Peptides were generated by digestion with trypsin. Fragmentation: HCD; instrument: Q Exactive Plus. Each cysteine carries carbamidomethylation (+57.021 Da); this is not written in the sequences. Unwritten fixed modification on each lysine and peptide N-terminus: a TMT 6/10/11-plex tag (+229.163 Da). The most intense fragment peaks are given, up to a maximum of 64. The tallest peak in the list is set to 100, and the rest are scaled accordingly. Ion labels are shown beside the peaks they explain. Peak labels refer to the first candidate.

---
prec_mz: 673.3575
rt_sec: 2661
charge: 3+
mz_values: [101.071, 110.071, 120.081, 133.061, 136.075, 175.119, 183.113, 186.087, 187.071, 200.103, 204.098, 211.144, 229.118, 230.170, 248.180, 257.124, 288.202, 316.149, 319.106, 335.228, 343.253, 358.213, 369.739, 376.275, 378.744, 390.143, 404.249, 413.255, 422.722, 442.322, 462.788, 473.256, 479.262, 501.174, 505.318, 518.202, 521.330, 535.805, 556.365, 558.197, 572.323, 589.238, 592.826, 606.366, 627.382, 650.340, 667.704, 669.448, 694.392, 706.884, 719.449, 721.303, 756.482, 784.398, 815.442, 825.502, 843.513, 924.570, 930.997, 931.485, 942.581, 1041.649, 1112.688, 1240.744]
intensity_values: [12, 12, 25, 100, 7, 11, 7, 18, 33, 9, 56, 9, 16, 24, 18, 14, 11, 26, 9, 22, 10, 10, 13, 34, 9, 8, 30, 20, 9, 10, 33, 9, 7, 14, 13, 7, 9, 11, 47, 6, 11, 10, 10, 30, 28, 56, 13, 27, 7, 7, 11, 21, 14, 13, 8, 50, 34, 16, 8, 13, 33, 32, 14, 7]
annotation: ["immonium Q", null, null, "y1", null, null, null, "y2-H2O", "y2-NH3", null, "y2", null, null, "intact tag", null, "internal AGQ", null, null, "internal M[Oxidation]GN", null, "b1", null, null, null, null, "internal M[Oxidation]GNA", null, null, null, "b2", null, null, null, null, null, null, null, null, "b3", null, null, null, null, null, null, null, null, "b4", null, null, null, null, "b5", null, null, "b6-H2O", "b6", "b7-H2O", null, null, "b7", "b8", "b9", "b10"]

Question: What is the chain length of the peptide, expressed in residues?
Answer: Residue count: 18.

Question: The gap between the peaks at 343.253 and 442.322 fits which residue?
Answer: The step is 99.069; valine (V) has residue mass 99.068 and matches it.

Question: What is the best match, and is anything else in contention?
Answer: IVNISSVVAQM[Oxidation]GNAGQAN
Confidence in the match: 0.99